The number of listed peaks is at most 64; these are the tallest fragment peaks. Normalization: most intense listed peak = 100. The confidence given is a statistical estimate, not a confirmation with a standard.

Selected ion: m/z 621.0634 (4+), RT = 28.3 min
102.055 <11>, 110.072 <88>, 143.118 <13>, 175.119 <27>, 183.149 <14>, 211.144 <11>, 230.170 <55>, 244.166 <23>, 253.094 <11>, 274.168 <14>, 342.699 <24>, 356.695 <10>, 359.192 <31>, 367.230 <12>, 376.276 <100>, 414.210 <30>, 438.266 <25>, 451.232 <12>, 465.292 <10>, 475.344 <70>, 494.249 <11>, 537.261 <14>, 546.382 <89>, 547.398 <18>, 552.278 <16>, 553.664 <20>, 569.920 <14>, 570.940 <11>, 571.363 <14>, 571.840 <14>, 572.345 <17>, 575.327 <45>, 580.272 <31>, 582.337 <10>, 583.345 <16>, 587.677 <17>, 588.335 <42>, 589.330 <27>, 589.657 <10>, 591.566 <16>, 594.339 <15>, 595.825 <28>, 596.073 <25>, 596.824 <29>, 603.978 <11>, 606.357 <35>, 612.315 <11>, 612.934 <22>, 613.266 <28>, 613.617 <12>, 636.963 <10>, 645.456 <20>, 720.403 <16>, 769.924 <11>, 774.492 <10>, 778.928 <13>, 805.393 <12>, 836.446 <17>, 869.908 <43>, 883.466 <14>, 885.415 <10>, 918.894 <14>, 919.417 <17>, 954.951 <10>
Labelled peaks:
- 376.276: y1+ +K(tmt)
- 475.344: y2+ +V
- 546.382: y3+ +A
- 645.456: y4+ +V
- 774.492: y5+ +E
- 552.278: y12+++
- 367.230: b1+ +(tmt)-H
- 438.266: b2+ +A
- 575.327: b3+ +H
- 356.695: b4++ +H
- 414.210: b5++ +D
- 569.920: b12+++
- 918.894: b13++ +E
- 612.934: b13+++
- 778.928: y12-H3PO4++
- 836.446: y13-H3PO4++
- 805.393: b12-H3PO4++
- 869.908: b13-H3PO4++
- 253.094: int HD
- 102.055: immonium E
- 110.072: immonium H
- 230.170: cleaved tag
- 613.266: b13+++ M+1
Putative peptide: (tmt)-HAHHDLGRES(ph)EEEVAVK(tmt) (confidence 99%)
Chemical formula: C97[13C]8H168N29[15N]2O36P | Monoisotopic mass: 2480.2215 Da | Bond coverage: 10 of 16 | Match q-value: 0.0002 | Protein: Histidine rich calcium binding protein (Hrc, G5E8J6) | Taxon: Mus musculus | Residues the ladder does not order: L6-E12

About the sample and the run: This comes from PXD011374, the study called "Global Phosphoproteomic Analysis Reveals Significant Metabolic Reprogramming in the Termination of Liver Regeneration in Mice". Origin (species): Mus musculus. Protease used: trypsin. Mass spectrometer Q Exactive Plus, fragmentation HCD.